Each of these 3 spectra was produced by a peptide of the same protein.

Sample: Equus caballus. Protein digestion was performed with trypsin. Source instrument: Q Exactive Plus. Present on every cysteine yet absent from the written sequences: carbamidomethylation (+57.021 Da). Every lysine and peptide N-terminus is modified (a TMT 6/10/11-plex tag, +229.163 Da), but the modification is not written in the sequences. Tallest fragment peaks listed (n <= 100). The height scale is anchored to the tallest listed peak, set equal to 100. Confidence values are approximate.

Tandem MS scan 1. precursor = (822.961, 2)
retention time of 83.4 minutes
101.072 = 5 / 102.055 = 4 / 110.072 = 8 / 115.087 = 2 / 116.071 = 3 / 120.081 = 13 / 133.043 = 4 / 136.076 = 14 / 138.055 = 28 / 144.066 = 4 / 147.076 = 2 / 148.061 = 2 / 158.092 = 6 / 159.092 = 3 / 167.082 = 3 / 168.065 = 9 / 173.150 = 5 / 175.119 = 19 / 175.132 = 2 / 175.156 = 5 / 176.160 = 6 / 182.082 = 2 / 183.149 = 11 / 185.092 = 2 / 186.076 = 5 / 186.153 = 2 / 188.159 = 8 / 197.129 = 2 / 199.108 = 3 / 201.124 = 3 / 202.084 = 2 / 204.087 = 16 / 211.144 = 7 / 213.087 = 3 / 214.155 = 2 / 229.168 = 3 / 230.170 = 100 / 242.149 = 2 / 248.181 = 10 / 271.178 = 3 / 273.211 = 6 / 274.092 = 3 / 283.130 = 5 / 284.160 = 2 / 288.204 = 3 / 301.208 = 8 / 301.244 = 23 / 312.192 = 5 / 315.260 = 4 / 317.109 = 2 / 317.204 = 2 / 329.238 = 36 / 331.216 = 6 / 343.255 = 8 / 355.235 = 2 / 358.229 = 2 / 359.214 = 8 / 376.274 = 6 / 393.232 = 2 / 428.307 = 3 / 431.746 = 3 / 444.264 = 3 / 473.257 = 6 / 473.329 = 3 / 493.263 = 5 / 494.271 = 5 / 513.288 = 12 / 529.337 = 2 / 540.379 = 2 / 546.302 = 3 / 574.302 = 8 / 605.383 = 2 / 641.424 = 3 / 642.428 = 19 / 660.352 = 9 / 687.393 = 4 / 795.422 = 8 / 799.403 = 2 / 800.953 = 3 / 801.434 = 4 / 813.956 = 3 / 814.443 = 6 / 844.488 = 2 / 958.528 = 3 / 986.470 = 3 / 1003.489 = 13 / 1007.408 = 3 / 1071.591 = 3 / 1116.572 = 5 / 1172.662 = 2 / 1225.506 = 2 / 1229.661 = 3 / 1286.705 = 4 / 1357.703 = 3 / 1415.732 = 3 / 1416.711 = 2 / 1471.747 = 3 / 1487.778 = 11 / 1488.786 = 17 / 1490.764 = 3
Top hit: ENTLNSDLLQIR
Probability: 0.99
Assignments: 175.119 = y(1) +R, 288.204 = y(2) +I, 529.337 = y(4) +LQ, 642.428 = y(5) +L, 844.488 = y(7) +SD, 958.528 = y(8) +N, 1172.662 = y(10) +TL, 1286.705 = y(11) +N, 359.214 = b(1) +E, 473.257 = b(2) +N, 574.302 = b(3) +T, 687.393 = b(4) +L, 801.434 = b(5) +N, 1003.489 = b(7) +SD, 1116.572 = b(8) +L, 1229.661 = b(9) +L, 1357.703 = b(10) +Q, 158.092 = y(1)-NH3, 271.178 = y(2)-NH3, 986.470 = b(7)-NH3, 331.216 = a(1), 546.302 = a(3), 813.956 = precursor-H2O²⁺, 814.443 = precursor-NH3²⁺, 317.109 = int(NSD), 355.235 = int(LLQ), 101.072 = immonium Q, 102.055 = immonium E, 230.170 = cleaved tag

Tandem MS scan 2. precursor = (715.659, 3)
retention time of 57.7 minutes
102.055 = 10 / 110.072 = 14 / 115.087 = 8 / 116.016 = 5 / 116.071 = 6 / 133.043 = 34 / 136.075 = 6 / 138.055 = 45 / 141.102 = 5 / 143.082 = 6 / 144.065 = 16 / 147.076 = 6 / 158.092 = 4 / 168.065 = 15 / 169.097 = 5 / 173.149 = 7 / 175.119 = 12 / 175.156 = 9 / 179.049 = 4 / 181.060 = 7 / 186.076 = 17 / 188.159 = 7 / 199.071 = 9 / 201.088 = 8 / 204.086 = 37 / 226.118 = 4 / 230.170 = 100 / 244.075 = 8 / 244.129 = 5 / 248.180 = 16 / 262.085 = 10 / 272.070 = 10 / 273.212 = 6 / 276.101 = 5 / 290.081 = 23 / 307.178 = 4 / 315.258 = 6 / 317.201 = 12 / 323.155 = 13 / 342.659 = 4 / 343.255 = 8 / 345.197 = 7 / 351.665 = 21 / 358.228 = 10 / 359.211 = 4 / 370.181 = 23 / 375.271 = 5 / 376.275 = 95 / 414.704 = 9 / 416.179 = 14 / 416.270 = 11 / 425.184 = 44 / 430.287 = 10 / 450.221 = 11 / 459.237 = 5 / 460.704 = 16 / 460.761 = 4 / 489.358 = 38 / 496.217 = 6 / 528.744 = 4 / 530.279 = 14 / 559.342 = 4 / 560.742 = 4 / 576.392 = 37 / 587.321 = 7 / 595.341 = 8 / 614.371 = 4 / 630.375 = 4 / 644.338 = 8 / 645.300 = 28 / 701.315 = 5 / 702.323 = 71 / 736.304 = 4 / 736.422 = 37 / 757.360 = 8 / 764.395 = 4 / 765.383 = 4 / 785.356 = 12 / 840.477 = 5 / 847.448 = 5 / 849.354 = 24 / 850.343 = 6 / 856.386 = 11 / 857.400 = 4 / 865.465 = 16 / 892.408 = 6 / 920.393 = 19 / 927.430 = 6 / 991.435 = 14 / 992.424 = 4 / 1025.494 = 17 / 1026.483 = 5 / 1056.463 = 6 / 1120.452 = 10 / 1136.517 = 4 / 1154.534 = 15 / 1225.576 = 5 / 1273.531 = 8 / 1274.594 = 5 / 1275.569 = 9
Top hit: DGGADGM(ox)AAECECSIK
Probability: 0.99
Assignments: 376.275 = y(1) +K, 489.358 = y(2) +I, 576.392 = y(3) +S, 736.422 = y(4) +C, 865.465 = y(5) +E, 1025.494 = y(6) +C, 1154.534 = y(7) +E, 1225.576 = y(8) +A, 345.197 = b(1) +D, 459.237 = b(3) +GG, 530.279 = b(4) +A, 645.300 = b(5) +D, 702.323 = b(6) +G, 849.354 = b(7) +M(ox), 920.393 = b(8) +A, 991.435 = b(9) +A, 847.448 = y(5)-H2O, 1136.517 = y(7)-H2O, 785.356 = b(7)-CH4SO, 927.430 = b(9)-CH4SO, 317.201 = a(1), 276.101 = int(GM(ox)A), 102.055 = immonium E, 133.043 = immonium C(cam), 230.170 = cleaved tag

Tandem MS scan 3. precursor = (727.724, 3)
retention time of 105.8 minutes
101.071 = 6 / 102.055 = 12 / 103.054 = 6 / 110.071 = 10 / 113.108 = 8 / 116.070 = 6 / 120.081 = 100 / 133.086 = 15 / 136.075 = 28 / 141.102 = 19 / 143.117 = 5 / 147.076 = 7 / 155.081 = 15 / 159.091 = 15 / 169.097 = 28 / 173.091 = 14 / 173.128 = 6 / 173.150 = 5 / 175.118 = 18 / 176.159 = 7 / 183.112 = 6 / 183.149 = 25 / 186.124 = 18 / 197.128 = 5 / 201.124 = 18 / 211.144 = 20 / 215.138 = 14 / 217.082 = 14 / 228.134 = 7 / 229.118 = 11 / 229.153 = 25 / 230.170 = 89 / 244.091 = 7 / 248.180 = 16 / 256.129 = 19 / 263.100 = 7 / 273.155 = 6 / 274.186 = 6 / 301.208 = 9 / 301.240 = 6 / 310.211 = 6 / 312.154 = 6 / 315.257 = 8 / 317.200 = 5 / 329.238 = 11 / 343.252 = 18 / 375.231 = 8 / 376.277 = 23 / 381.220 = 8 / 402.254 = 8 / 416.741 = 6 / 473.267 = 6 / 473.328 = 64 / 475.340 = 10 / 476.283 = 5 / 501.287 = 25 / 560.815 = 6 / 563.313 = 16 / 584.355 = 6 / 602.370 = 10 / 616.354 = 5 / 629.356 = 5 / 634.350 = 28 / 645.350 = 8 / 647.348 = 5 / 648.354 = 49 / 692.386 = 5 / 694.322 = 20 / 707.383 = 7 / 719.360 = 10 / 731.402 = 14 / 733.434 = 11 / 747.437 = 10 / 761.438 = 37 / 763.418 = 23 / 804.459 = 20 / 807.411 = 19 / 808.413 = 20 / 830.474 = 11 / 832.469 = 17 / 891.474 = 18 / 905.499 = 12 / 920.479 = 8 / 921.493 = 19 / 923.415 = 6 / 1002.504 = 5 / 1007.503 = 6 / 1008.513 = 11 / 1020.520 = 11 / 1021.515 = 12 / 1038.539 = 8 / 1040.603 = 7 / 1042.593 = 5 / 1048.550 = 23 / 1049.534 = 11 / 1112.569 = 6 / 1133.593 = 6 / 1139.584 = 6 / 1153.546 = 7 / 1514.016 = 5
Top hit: VGDFIATDLDTGLASTTVR
Probability: 0.99
Assignments: 175.118 = y(1) +R, 274.186 = y(2) +V, 375.231 = y(3) +T, 476.283 = y(4) +T, 563.313 = y(5) +S, 634.350 = y(6) +A, 747.437 = y(7) +L, 804.459 = y(8) +G, 905.499 = y(9) +T, 1020.520 = y(10) +D, 329.238 = b(1) +V, 501.287 = b(3) +GD, 648.354 = b(4) +F, 761.438 = b(5) +I, 832.469 = b(6) +A, 1048.550 = b(8) +TD, 273.155 = y(5)-H2O²⁺, 1002.504 = y(10)-H2O, 301.240 = a(1), 120.081 = immonium F, 230.170 = cleaved tag, 1021.515 = y(10) isotope

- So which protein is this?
  Desmoglein-1 (DSG1, A0A9L0QYD5).

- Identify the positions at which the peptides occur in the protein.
  DGGADGMAAECECSIK (243-258), ENTLNSDLLQIR (280-291), VGDFIATDLDTGLASTTVR (404-422).

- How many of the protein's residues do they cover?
  Residue count: 47 covered of 1050 total (4%).